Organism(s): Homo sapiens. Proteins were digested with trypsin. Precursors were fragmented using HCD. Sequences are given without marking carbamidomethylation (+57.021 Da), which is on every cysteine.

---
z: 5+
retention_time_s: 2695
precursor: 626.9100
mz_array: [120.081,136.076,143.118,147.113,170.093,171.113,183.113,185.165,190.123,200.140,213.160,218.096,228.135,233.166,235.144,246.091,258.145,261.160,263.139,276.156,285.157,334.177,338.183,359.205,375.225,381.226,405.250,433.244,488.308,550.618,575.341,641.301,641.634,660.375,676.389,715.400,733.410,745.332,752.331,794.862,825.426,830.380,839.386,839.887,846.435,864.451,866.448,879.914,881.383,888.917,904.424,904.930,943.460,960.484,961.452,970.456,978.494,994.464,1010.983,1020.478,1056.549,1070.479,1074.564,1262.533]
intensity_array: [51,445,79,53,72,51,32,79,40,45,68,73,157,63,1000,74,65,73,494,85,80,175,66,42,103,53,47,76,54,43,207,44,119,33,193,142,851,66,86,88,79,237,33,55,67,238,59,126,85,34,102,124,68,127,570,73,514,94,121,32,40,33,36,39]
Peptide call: YVAVNLATSHPHYDEAGN[Deamidated]VLNMGTSIVEK [90%]
Elemental formula: C137H212N36O46S
Calculated monoisotopic mass: 3129.5077 Da
Explained intensity: 69%
Measured neutral mass: 3129.514 Da
Annotated peaks:
imm Y: 136.076
internal-VA-CO: 143.118
y1: 147.113
internal-VA: 171.113
internal-VL-CO: 185.165
internal-NL-CO: 200.140
internal-VL: 213.160
internal-NM-CO: 218.096
internal-NL: 228.135
a2: 235.144
internal-NM: 246.091
y2-H2O: 258.145
b2: 263.139
y2: 276.156
internal-AVN: 285.157
b3: 334.177
y3: 375.225
a4: 405.250
b4: 433.244
y4: 488.308
y5: 575.341
b6: 660.375
y6: 676.389
y7-H2O: 715.400
y7: 733.410
y8-H2O: 846.435
y8: 864.451
b17-H2O^2+: 904.424
b17-H2O^2+ isotope: 904.930
y9-H2O: 960.484
y9: 978.494
b19^2+: 1020.478
b10: 1056.549